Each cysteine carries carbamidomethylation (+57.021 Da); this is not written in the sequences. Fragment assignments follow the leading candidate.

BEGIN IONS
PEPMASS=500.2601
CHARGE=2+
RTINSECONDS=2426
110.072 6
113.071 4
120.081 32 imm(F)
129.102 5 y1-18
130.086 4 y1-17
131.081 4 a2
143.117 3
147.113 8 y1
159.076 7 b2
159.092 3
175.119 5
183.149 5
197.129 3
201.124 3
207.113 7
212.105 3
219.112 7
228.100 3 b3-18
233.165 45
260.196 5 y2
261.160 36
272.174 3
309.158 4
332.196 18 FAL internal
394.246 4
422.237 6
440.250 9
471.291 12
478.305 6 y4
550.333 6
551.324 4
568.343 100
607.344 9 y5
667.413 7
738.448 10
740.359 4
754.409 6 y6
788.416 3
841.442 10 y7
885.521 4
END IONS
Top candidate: GTSFEFALK
Probability correct: 99%
Theoretical neutral mass: 998.5073 Da; Precursor error: -1.6 ppm; Matched intensity: 28%; Bonds covered: 6 of 8; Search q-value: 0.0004; From protein: Parkinson disease protein 7 homolog (PARK7, Q5E946); Location: 159-167; Species: Bos taurus; Precursor neutral mass: 998.506 Da; Order not shown by the fragments: G1-T2, F6-A7

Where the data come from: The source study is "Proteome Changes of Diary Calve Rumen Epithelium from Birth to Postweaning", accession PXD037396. Sample from Bos taurus. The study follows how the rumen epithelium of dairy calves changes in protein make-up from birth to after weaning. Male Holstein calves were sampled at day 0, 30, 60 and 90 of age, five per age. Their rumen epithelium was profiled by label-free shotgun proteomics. Digest: trypsin. Instrument used: Q Exactive HF. Fragmentation used: HCD.